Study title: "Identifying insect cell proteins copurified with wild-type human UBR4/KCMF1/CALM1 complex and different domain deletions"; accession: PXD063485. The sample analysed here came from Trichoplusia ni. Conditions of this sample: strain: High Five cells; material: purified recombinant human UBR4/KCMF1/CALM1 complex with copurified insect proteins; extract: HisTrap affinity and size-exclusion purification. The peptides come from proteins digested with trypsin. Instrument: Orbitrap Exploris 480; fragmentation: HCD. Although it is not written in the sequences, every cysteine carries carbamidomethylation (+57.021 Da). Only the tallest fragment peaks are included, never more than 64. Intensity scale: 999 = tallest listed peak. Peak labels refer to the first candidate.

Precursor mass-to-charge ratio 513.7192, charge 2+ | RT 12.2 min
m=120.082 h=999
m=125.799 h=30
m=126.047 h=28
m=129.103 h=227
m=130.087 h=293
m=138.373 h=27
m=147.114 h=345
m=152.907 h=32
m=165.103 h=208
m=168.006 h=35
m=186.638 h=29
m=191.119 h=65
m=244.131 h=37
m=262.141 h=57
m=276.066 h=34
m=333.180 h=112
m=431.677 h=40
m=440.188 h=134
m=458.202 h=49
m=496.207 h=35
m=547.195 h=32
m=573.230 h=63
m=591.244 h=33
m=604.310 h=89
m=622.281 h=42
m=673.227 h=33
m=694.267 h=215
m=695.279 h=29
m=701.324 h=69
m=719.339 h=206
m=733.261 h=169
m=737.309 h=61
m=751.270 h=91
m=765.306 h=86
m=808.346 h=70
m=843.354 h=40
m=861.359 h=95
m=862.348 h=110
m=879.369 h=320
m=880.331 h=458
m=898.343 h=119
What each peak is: y1 (147.114), y2 (262.141), y3 (333.180), y5 (604.310), y6 (719.339), y7 (879.369), y7++ (440.188), b5 (694.267), b6 (765.306), b7 (880.331), y1-H2O (129.103), y1-NH3 (130.087), y2-H2O (244.131), y6-H2O (701.324), y7-H2O (861.359), y7-NH3 (862.348), y7-NH3++ (431.677), a6 (737.309), CD internal (276.066), DRDA internal (458.202), CDRD internal (547.195), immonium F (120.082)
Possible sequences:
* FCDRDADK [confident]
Mass error: +0.2 ppm; Bond coverage: 6 of 7; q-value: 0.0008; From protein: Probable splicing factor, arginine/serine-rich 7 (LOC113503821, A0A7E5WLV7); Position in protein: 201-208; Neutral mass: 1025.424 Da; Residues whose order the peaks leave open: R4-D5